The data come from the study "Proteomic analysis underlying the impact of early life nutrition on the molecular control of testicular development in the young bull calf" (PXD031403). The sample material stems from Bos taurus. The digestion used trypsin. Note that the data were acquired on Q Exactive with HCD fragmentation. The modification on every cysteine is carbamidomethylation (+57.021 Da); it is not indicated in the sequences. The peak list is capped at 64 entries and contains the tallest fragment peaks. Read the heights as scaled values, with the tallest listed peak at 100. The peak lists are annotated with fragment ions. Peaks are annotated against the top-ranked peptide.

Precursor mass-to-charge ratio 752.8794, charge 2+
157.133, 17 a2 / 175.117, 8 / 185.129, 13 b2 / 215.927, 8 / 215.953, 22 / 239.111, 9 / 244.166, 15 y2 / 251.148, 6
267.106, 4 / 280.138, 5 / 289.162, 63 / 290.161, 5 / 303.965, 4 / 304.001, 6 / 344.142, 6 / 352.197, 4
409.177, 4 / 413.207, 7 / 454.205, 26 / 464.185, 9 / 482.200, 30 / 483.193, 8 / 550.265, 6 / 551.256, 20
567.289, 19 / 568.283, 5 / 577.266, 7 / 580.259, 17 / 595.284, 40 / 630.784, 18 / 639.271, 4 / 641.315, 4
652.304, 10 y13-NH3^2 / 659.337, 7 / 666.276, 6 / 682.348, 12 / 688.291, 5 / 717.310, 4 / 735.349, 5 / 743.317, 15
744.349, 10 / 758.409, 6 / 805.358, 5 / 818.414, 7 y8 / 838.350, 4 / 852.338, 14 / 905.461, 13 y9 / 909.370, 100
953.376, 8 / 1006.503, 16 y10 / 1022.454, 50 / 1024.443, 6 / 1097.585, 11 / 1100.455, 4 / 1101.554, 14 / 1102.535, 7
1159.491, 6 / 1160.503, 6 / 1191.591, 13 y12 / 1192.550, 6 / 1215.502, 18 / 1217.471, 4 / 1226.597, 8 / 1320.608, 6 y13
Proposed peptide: ALEGQTSTESSGLPK
Probability: 0.90
PTMs: none
Mass error: +1.7 ppm
Intensity explained: 13%
Backbone bonds with an ion: 6 of 14
Order not fixed by the main ion series: A1-L2, G4-Q5, T8-L13, P14-K15